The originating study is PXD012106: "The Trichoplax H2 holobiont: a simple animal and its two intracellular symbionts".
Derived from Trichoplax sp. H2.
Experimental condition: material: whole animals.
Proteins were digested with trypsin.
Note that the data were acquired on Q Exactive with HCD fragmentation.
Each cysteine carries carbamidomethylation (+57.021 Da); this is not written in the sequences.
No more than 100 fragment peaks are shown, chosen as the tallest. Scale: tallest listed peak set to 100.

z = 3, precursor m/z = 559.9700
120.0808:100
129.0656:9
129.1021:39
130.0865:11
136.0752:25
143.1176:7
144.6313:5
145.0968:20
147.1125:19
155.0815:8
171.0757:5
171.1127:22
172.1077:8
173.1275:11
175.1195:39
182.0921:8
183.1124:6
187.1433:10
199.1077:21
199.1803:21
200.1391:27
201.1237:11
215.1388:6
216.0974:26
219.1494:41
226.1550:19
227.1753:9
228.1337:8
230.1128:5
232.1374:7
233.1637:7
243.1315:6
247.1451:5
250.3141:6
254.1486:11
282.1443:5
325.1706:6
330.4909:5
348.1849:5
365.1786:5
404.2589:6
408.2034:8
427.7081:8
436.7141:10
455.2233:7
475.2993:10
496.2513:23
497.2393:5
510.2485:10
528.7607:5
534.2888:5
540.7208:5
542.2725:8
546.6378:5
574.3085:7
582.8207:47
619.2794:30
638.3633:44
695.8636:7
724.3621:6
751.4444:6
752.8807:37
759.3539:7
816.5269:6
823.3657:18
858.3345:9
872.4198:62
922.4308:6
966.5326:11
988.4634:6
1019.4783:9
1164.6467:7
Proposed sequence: QAVTNPTNTLYATKR, probability 0.99
Mods: none | Error: +2.1 ppm | Bonds covered: 8 of 14 | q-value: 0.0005 | Protein: Uncharacterized protein (TRIADDRAFT_64372, B3SBY2) | Position in protein: 66-80 | Order taken from the database: Q1-N5, N8-T9, T13-K14
Labelled peaks: 136.0752 is imm(Y), 172.1077 is a2, 175.1195 is y1, 182.0921 is b2-H2O, 282.1443 is b3-NH3, 404.2589 is y3, 475.2993 is y4, 496.2513 is b5-H2O, 497.2393 is b5-NH3, 534.2888 is y9++, 574.3085 is y10-NH3++, 582.8207 is y10++, 638.3633 is y5, 751.4444 is y6, 966.5326 is y8, 1164.6467 is y10